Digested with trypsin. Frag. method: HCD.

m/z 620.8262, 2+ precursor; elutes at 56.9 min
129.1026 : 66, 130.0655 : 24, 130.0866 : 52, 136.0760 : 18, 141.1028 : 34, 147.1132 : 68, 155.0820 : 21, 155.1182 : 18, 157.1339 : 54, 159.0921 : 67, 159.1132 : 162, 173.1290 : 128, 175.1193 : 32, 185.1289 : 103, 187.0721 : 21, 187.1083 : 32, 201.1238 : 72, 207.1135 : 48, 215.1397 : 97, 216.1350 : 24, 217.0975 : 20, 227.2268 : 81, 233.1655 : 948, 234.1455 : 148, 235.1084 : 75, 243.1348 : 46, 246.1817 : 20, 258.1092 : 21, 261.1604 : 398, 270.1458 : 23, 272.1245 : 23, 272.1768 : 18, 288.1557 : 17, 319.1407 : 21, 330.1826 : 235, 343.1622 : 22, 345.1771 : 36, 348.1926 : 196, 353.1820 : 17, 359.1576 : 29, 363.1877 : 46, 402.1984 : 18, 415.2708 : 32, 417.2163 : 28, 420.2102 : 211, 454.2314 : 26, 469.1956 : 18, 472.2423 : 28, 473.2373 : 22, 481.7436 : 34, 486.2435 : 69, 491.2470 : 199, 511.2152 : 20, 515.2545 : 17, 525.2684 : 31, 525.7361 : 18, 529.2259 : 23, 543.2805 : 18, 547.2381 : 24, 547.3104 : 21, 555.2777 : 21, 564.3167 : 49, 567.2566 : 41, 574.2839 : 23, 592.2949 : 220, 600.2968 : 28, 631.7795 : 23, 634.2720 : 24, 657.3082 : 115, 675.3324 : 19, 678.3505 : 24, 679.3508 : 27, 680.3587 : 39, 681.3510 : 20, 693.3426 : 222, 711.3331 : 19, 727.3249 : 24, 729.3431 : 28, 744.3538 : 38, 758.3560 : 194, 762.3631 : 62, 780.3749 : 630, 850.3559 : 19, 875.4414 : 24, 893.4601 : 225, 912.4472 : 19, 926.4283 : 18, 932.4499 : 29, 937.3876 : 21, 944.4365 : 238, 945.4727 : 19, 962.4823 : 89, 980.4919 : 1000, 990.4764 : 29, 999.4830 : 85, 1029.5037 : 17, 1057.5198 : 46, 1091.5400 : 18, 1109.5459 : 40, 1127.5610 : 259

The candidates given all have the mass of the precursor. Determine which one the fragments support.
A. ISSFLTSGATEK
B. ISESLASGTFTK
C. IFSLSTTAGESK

C, namely IFSLSTTAGESK.

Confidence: confident, 99%
Marked peaks: 129.1026 is y1-H2O+; 130.0866 is y1-NH3+; 147.1132 is y1+; 173.1290 is internal SL-CO; 187.0721 is internal GE; 201.1238 is internal SL; 207.1135 is internal FS-CO; 216.1350 is y2-H2O+; 217.0975 is internal FS-H2O; 233.1655 is a2+; 234.1455 is y2+; 235.1084 is internal FS; 258.1092 is internal AGE; 261.1604 is b2+; 270.1458 is internal SLS-H2O; 288.1557 is internal SLS; 330.1826 is b3-H2O+; 345.1771 is y3-H2O+; 348.1926 is b3+; 359.1576 is internal TAGE; 363.1877 is y3+; 402.1984 is y4-H2O+; 420.2102 is y4+; 473.2373 is y5-H2O+; 481.7436 is y10-H2O++; 491.2470 is y5+; 555.2777 is y11-H2O++; 574.2839 is y6-H2O+; 592.2949 is y6+; 675.3324 is y7-H2O+; 693.3426 is y7+; 762.3631 is y8-H2O+; 780.3749 is y8+; 875.4414 is y9-H2O+; 893.4601 is y9+; 962.4823 is y10-H2O+; 980.4919 is y10+; 1109.5459 is y11-H2O+; 1127.5610 is y11+